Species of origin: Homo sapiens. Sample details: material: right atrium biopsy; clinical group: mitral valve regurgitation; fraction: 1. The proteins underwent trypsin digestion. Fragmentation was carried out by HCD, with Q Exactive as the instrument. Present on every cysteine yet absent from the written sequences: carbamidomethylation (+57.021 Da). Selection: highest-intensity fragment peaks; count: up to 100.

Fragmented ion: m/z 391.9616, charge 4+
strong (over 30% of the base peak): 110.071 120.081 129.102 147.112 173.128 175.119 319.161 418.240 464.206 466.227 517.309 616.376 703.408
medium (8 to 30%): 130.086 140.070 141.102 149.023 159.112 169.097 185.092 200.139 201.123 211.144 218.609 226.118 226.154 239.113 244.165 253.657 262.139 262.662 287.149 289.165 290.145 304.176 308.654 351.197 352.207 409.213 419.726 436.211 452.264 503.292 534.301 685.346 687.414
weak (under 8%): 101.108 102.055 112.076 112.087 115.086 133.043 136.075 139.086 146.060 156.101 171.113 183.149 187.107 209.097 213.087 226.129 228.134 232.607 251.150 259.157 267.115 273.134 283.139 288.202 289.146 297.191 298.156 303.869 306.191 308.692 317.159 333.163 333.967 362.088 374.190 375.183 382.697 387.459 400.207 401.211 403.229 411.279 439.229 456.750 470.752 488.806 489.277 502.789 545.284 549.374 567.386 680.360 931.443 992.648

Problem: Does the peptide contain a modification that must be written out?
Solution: No.

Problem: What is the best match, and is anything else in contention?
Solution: FRCPTSLSVVKDR (prob. 99%)

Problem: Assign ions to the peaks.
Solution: imm(K) = 101.108 | imm(R-NH3) = 112.087 | imm(F) = 120.081 | imm(C(cam)) = 133.043 | y1 = 175.119 | b3(2+) = 232.607 | y4(2+) = 259.157 | b2-NH3 = 287.149 | y2 = 290.145 | b2 = 304.176 | y5(2+) = 308.692 | y6(2+) = 352.207 | parent-H2O(4+) = 387.459 | y3-NH3 = 401.211 | y3 = 418.240 | a3 = 436.211 | y8(2+) = 452.264 | b3 = 464.206 | b8-H2O(2+) = 466.227 | y9(2+) = 502.789 | y4 = 517.309 | y5 = 616.376 | y6 = 703.408 | b8-H2O = 931.443

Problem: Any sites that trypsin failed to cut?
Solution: 2 (after R2 and K11).

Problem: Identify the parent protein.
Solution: Caveolae-associated protein 4 (CAVIN4, Q5BKX8), residues 139 to 151.